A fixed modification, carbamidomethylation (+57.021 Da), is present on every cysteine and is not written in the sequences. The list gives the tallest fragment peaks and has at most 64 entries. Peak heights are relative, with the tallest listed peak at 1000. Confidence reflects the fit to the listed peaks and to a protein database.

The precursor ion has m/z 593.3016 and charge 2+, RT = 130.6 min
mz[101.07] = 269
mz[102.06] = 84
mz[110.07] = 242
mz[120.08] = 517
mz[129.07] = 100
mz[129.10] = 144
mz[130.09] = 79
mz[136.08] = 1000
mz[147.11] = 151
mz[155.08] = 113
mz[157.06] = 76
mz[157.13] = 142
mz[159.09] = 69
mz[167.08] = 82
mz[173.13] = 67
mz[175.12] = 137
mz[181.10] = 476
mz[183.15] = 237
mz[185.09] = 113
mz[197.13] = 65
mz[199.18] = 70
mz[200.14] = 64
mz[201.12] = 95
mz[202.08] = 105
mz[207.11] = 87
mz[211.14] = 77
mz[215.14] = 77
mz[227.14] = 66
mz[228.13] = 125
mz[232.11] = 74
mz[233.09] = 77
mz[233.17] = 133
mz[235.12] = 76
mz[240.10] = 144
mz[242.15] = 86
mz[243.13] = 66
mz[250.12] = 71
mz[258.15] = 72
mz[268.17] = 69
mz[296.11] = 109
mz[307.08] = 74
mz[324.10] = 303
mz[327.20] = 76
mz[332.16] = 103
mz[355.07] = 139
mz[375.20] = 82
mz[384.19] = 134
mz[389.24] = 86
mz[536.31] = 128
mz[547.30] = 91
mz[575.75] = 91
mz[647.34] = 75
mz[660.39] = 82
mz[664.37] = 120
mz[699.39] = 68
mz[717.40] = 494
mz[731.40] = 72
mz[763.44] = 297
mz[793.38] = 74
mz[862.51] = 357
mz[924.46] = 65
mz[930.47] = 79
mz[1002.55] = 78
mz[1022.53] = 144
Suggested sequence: YCVVQFLEK [0.95]
Modified residues: only the fixed ones
Monoisotopic mass: 1184.5900 Da
Precursor mass error: -1.1 ppm
Cleavages seen: 7 of 8
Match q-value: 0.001
Observed mass: 1184.589 Da
Cleavage: one end was not made by the enzyme
Ion assignments:
mz[101.07] = 269 (imm Q)
mz[102.06] = 84 (imm E)
mz[110.07] = 242 (?)
mz[120.08] = 517 (imm F)
mz[129.07] = 100 (?)
mz[129.10] = 144 (y1-H2O)
mz[130.09] = 79 (y1-NH3)
mz[136.08] = 1000 (imm Y)
mz[147.11] = 151 (y1)
mz[155.08] = 113 (?)
mz[157.06] = 76 (?)
mz[157.13] = 142 (?)
mz[159.09] = 69 (?)
mz[167.08] = 82 (?)
mz[173.13] = 67 (?)
mz[175.12] = 137 (?)
mz[181.10] = 476 (?)
mz[183.15] = 237 (?)
mz[185.09] = 113 (?)
mz[197.13] = 65 (?)
mz[199.18] = 70 (?)
mz[200.14] = 64 (?)
mz[201.12] = 95 (?)
mz[202.08] = 105 (?)
mz[207.11] = 87 (?)
mz[211.14] = 77 (?)
mz[215.14] = 77 (?)
mz[227.14] = 66 (?)
mz[228.13] = 125 (?)
mz[232.11] = 74 (?)
mz[233.09] = 77 (?)
mz[233.17] = 133 (?)
mz[235.12] = 76 (?)
mz[240.10] = 144 (?)
mz[242.15] = 86 (?)
mz[243.13] = 66 (?)
mz[250.12] = 71 (?)
mz[258.15] = 72 (y2-H2O)
mz[268.17] = 69 (?)
mz[296.11] = 109 (a2)
mz[307.08] = 74 (?)
mz[324.10] = 303 (b2)
mz[327.20] = 76 (internal-VVQ)
mz[332.16] = 103 (?)
mz[355.07] = 139 (?)
mz[375.20] = 82 (internal-VQF)
mz[384.19] = 134 (?)
mz[389.24] = 86 (y3)
mz[536.31] = 128 (y4)
mz[547.30] = 91 (?)
mz[575.75] = 91 (?)
mz[647.34] = 75 (y5-NH3)
mz[660.39] = 82 (?)
mz[664.37] = 120 (y5)
mz[699.39] = 68 (?)
mz[717.40] = 494 (?)
mz[731.40] = 72 (?)
mz[763.44] = 297 (y6)
mz[793.38] = 74 (?)
mz[862.51] = 357 (y7)
mz[924.46] = 65 (?)
mz[930.47] = 79 (?)
mz[1002.55] = 78 (?)
mz[1022.53] = 144 (y8)

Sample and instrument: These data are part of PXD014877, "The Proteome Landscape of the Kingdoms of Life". The digestion used trypsin. Precursors were fragmented using HCD; instrument: Q Exactive.